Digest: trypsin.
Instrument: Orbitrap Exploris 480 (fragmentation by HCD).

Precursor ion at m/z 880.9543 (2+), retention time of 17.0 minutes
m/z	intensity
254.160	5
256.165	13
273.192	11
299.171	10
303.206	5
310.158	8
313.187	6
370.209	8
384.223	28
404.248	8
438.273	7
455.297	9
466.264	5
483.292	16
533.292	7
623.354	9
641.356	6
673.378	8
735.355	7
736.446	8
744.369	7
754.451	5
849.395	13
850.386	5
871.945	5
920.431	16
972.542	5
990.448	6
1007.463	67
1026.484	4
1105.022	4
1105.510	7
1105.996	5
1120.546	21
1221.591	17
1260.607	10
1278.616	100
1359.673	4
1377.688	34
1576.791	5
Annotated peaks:
b3 256.165
int. AQV 299.171
y3 303.206
int. IAQ 313.187
b4 384.223
y4 404.248
a5 455.297
b5-NH3 466.264
b5 483.292
y5 533.292
b7-H2O 623.354
b7 641.356
y7 735.355
y15-H2O 2+ 744.369
b8 754.451
y8 849.395
prec-H2O 2+ 871.945
y9 920.431
y10-NH3 990.448
y10 1007.463
y11 1120.546
y12 1221.591
y13-H2O 1260.607
y13 1278.616
y14-H2O 1359.673
y14 1377.688
y16 1576.791
Candidates, best first:
* AIAQVGTISANSDETVGK | 0.99
Modifications: none
Chemical formula: C73H125N21O29
Bond coverage: 13 of 17
Neutral mass: 1759.894 Da
Residues whose order the peaks leave open: A1-I2, S12-D13, V16-K18